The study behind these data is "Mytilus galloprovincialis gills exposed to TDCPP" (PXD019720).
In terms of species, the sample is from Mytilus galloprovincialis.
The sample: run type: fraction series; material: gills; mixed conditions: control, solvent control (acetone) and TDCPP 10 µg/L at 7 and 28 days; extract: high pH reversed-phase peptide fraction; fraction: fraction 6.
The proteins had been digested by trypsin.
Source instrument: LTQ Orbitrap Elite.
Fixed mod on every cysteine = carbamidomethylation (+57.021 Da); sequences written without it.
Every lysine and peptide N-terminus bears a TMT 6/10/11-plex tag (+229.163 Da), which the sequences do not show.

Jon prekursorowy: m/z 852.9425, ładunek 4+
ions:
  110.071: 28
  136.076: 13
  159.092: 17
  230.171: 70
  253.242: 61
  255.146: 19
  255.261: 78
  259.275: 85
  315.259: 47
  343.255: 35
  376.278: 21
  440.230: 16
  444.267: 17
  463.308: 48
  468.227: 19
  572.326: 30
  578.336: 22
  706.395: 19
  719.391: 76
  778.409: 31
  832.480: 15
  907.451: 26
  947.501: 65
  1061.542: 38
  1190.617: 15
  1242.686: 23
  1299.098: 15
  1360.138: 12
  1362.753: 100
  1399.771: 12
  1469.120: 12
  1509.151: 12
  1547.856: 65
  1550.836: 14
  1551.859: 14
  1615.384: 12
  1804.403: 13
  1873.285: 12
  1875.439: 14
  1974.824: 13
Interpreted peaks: 719.391 is b4, 230.171 is intact tag, 947.501 is b6, 1061.542 is b7, 778.409 is y4, 572.326 is b3, 110.071 is imm(H), 907.451 is y5, 376.278 is y1, 444.267 is b2, 832.480 is b5, 1550.836 is b11, 136.076 is imm(Y)
Proposed peptide: VDQFLDNLVNYDKDNIHENCQK [0.90]
Modified residues: only the fixed ones; Molecular formula: C140[13C]12H237N36[15N]3O47S; Calculated mass: 3407.7388 Da; Intensity explained: 35%; Bond coverage: 10 of 21; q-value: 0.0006; Species: Mytilus galloprovincialis; Observed mass: 3407.741 Da